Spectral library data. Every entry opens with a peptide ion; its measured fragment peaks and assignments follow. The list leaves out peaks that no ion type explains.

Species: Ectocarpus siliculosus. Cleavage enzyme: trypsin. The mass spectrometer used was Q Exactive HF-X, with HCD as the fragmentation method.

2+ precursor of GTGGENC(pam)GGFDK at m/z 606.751
(84.045,16) (immonium E-H2O),
(84.081,17) (immonium K-NH3),
(87.056,14) (immonium N),
(102.056,26) (immonium E),
(120.081,24) (immonium F),
(129.103,46) (y1-H2O),
(130.087,15) (y1-NH3),
(131.082,71) (a2),
(141.066,44) (b2-H2O),
(147.113,49) (y1),
(159.077,100) (b2),
(198.088,23) (b3-H2O),
(244.092,17) (GGE internal),
(262.118,24) (GGF internal),
(466.231,15) (y4),
(523.252,48) (y5),
(697.299,38) (y6),
(811.339,43) (y7),
(997.406,16) (y9),
(1054.427,46) (y10)
Confidence in the match: 0.90

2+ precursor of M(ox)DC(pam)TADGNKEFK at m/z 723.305
(120.081,13) (immonium F),
(129.103,55) (y1-H2O),
(130.086,25) (y1-NH3),
(147.113,69) (y1),
(199.071,18) (b2-CH4SO),
(235.076,13) (a2),
(245.060,9) (b2-H2O),
(263.070,82) (b2),
(294.182,88) (y2),
(373.118,23) (b3-CH4SO),
(405.214,19) (y3-H2O),
(423.225,21) (y3),
(429.210,8) (GNKE internal),
(437.115,61) (b3),
(462.168,9) (DC(pam)TA internal),
(551.320,15) (y4),
(583.760,16) (y10-NH3 2+),
(592.276,46) (y10 2+),
(649.789,13) (y11 2+),
(691.307,100) (parent-CH4SO 2+),
(714.296,18) (parent-H2O 2+),
(714.793,20) (parent-NH3 2+),
(837.413,49) (y7),
(908.449,75) (y8),
(992.474,8) (y9-NH3),
(1009.496,69) (y9),
(1152.427,17) (b10),
(1183.543,35) (y10),
(1235.500,8) (b11-CH4SO),
(1298.571,16) (y11)
Confidence in the match: 0.90

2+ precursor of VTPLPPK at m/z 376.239
(70.066,15) (immonium P),
(72.082,29) (immonium V),
(74.061,5) (immonium T),
(84.081,6) (immonium K-NH3),
(86.097,38) (immonium L/I),
(129.102,11) (y1-H2O),
(130.087,4) (y1-NH3),
(147.113,8) (y1),
(173.129,100) (a2),
(183.149,16) (PL-CO internal),
(195.114,1) (PP internal),
(201.124,28) (b2),
(211.144,12) (PL internal),
(226.155,1) (y2-H2O),
(244.166,9) (y2),
(276.181,22) (y5 2+),
(308.196,2) (PLP internal),
(323.209,3) (y3-H2O),
(341.219,83) (y3),
(454.303,3) (y4),
(551.355,9) (y5)
Confidence in the match: 0.98